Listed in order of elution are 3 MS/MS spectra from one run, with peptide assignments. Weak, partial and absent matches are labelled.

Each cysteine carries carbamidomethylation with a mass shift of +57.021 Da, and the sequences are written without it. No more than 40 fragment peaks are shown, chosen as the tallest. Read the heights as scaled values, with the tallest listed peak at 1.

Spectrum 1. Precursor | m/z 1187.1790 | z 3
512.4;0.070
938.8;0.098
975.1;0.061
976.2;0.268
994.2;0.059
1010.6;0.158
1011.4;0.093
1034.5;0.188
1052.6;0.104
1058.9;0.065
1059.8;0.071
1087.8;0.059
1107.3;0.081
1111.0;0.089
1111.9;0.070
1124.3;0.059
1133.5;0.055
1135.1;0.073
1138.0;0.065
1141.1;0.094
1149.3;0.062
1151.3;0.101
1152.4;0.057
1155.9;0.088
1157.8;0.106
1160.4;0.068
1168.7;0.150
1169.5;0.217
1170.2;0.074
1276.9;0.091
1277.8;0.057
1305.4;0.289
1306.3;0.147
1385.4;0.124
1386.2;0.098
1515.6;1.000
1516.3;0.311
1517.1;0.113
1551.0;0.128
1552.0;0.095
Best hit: LDTEAPYCGPSSYNQGQ[Deamidated]ESGAGCGPGDVFPERR (0.40); or LDTEAPYCGPSSYNQ[Deamidated]GQESGAGCGPGDVFPERR (0.20); or LDTEAPYCGPSSYN[Deamidated]QGQESGAGCGPGDVFPERR (0.10); or LDTEAPYCGPSSYNQGQESGAGCGPGDVFPERR picked at isotope +1 (0.05); or something unlisted (0.25)
Peak labels, assuming the first:
512.4 → b5-H2O
938.8 → y18++
994.2 → y19-H2O++
1034.5 → b19-H2O++ or y29+++
1059.8 → y20++
1107.3 → b21++
1276.9 → y24++
1305.4 → y25++
1385.4 → y26++
1515.6 → y28++
1551.0 → y29++ or b30++

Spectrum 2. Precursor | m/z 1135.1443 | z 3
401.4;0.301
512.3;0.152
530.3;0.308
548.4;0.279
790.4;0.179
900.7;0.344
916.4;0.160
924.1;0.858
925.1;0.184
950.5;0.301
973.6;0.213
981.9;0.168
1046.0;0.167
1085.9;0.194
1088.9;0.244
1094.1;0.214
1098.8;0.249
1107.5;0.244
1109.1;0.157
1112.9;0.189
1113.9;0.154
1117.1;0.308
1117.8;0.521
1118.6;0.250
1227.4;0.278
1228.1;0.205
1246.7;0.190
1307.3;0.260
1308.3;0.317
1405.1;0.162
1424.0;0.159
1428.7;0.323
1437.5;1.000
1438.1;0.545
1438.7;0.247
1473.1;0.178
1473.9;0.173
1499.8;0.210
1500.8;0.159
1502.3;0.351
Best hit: LDTEAPYCGPSSYNQGQ[Deamidated]ESGAGCGPGDVFPER (0.35); or LDTEAPYCGPSSYN[Deamidated]QGQESGAGCGPGDVFPER (0.30); or LDTEAPYCGPSSYNQ[Deamidated]GQESGAGCGPGDVFPER (0.20); or something unlisted (0.15)
Localization is not certain.
Peak labels, assuming the first:
401.4 → y3
512.3 → b5-H2O
530.3 → b5
548.4 → y4
790.4 → b7
916.4 → y8
950.5 → b8
973.6 → y9
981.9 → y19++
1098.8 → b21-H2O++ or y21-NH3++
1107.5 → b21++ or y21++
1227.4 → y24++
1428.7 → b28++
1437.5 → y27++
1473.1 → y28++
1502.3 → b29++

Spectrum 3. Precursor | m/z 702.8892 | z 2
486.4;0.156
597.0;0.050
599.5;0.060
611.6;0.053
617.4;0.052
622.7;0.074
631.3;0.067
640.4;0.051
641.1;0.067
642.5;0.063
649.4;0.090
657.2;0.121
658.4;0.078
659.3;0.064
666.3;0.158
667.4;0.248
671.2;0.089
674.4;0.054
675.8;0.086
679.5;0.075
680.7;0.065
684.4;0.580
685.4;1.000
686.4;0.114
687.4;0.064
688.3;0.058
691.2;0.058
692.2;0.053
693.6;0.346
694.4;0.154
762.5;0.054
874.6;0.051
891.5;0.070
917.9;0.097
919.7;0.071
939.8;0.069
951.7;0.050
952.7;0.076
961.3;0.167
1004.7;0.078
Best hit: Q[Deamidated]ASIIEYLPTLR (0.65); or something unlisted (0.35)
Peak labels:
486.4 → y4
599.5 → y5
693.6 → prec-H2O++
762.5 → y6
874.6 → y7-NH3
919.7 → b8
1004.7 → y8

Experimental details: Species sampled: Homo sapiens. Conditions of this sample: strain: HEK293T; material: nuclear extract; treatment: bait Strep-tagII-ATAD5; extract: Strep-Tactin pull-down. Enzymatic digestion was performed using trypsin. MS instrument: Orbitrap Fusion Lumos | fragmentation: CID. Fragment masses are of low resolution, good to about 0.5 m/z.